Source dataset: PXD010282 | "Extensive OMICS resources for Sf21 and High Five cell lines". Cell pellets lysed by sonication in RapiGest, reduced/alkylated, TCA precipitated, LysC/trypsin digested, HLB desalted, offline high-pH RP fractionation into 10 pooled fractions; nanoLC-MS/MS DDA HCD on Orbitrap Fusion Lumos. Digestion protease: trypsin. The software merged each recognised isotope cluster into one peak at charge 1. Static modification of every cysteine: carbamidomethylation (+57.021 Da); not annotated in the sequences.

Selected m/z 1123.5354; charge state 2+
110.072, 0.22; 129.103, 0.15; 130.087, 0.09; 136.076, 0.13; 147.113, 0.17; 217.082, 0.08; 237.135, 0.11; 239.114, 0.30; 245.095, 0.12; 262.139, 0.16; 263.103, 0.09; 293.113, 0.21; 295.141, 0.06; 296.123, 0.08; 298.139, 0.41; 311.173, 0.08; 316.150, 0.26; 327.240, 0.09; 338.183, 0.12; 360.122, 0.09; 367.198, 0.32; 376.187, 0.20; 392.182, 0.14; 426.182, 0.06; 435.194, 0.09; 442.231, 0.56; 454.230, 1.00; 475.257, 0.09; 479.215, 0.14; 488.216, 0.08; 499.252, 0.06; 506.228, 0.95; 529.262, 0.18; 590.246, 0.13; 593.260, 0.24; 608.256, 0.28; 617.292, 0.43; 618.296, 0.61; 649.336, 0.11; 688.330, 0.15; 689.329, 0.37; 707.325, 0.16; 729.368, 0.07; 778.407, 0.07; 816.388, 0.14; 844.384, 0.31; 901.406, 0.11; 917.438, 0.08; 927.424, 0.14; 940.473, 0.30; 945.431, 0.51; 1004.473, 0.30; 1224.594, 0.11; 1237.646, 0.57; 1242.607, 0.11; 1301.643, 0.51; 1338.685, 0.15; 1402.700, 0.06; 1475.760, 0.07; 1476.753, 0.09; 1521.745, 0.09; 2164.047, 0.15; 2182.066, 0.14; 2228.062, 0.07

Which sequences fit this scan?
DTVYEVHTPSLPSNLSPM[+15.9949]DK 99%

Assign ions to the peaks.
imm H = 110.072; y1-H2O = 129.103; y1-NH3 = 130.087; imm Y = 136.076; y1 = 147.113; b2 = 217.082; int(VH) = 237.135; int(HT) = 239.114; int(PM[+15.9949]) = 245.095; y2 = 262.139; int(YE) = 293.113; b3-H2O = 298.139; b3 = 316.150; int(VHT) = 338.183; int(PM[+15.9949]D) = 360.122; int(VYE) = 392.182; y4-CH4SO = 442.231; b4 = 479.215; y4-H2O = 488.216; int(PSNLS) = 499.252; y4 = 506.228; y5-CH4SO = 529.262; b5-H2O = 590.246; y5 = 593.260; b5 = 608.256; y6-H2O = 688.330; b6 = 707.325; a7 = 816.388; b7 = 844.384; a8 = 917.438; b8-H2O = 927.424; y9-CH4SO = 940.473; b8 = 945.431; y9 = 1004.473; b11-H2O = 1224.594; y12-CH4SO = 1237.646; b11 = 1242.607; y12 = 1301.643; y13-CH4SO = 1338.685; y13 = 1402.700; y14-H2O = 1521.745

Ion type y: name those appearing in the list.
y1, y2, y4, y5, y9, y12 and y13.

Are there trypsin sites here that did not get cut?
There are none.

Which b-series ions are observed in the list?
b2, b3, b4, b5, b6, b7, b8 and b11.